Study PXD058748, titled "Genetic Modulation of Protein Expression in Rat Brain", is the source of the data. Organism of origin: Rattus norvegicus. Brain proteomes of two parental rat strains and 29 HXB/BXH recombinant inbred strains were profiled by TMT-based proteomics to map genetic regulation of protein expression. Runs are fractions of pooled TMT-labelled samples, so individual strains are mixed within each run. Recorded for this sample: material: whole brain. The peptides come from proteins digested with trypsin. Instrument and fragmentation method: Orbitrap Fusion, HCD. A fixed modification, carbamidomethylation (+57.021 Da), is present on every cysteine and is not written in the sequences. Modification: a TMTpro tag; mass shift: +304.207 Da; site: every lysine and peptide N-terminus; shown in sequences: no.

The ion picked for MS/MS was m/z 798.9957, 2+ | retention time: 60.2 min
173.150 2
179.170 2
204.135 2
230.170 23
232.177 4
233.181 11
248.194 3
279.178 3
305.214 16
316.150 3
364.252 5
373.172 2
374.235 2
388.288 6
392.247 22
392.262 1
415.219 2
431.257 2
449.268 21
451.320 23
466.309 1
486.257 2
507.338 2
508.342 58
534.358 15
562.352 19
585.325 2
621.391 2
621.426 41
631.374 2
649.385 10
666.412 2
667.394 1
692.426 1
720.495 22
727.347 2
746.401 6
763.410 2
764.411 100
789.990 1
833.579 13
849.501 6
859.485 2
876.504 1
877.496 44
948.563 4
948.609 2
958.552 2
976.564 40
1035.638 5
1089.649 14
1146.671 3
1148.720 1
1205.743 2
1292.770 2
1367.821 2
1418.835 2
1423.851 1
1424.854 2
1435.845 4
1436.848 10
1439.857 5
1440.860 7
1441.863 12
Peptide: SGLSDIVLGK
Confidence: 99%
Mods: only the fixed ones
Molecular formula: C59[13C]14H127N13[15N]4O21
Calculated monoisotopic mass: 1595.9744 Da
Mass error: +1.6 ppm
Backbone bonds with an ion: 9 of 9
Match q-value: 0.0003
Species: Rattus norvegicus
Order not fixed by the main ion series: none
Peaks accounted for:
  305.21 intact tag
  316.15 internal LSD
  364.25 a1+
  373.17 internal GLSD
  392.25 b1+
  415.22 internal SDIV
  431.26 b2-H2O+
  449.27 b2+
  451.32 y1+
  508.34 y2+
  534.36 a3+
  562.35 b3+
  621.39 a4+
  621.43 y3+
  631.37 b4-H2O+
  649.39 b4+
  720.50 y4+
  746.40 b5-H2O+
  764.41 b5+
  789.99 precursor-H2O++
  833.58 y5+
  849.50 a6+
  859.49 b6-H2O+
  877.50 b6+
  948.56 a7+
  948.61 y6+
  958.55 b7-H2O+
  976.56 b7+
  1035.64 y7+
  1089.65 b8+
  1146.67 b9+
  1148.72 y8+
  1205.74 y9+